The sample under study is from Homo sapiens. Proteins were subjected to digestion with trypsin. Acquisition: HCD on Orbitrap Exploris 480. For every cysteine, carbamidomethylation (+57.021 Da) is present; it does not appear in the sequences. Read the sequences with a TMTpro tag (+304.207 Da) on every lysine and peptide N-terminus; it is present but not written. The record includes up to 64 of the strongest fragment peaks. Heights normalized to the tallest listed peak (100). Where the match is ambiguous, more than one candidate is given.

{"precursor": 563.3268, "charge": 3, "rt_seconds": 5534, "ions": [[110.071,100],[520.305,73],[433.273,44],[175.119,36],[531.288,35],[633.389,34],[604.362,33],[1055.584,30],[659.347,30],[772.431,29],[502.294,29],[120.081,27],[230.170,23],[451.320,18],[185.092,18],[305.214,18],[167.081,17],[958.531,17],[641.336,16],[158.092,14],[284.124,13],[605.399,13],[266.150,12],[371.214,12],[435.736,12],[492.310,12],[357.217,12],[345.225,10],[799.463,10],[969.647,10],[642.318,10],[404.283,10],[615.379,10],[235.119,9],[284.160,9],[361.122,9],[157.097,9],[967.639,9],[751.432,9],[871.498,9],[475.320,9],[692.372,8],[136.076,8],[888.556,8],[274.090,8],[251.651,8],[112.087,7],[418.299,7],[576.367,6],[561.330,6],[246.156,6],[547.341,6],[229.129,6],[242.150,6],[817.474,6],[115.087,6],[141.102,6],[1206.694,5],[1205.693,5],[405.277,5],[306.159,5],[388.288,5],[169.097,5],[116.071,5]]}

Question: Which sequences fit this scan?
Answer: QSIPSVLQGEVAR
Confidence in the match: very high

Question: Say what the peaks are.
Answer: 112.09 -> R-NH3 immonium; 157.10 -> internal PS-CO; 158.09 -> y1-NH3; 167.08 -> internal PS-H2O; 175.12 -> y1; 185.09 -> internal PS; 229.13 -> y2-NH3; 242.15 -> internal LQ; 246.16 -> y2; 266.15 -> y5++; 284.16 -> internal PSV; 305.21 -> tag ion; 345.23 -> y3; 405.28 -> a1; 433.27 -> b1; 492.31 -> a2; 502.29 -> b2-H2O; 520.31 -> b2; 531.29 -> y5; 605.40 -> a3; 615.38 -> b3-H2O; 633.39 -> b3; 641.34 -> y6-H2O; 642.32 -> y6-NH3; 659.35 -> y6; 772.43 -> y7; 799.46 -> b5-H2O; 817.47 -> b5; 871.50 -> y8; 958.53 -> y9; 1055.58 -> y10

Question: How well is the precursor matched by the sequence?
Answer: The error is -0.2 ppm, given a calculated m/z of 563.3269.

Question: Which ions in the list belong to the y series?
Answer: y1, y2, y3, y5, y6, y7, y8, y9 and y10.

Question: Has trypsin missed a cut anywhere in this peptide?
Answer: There are none.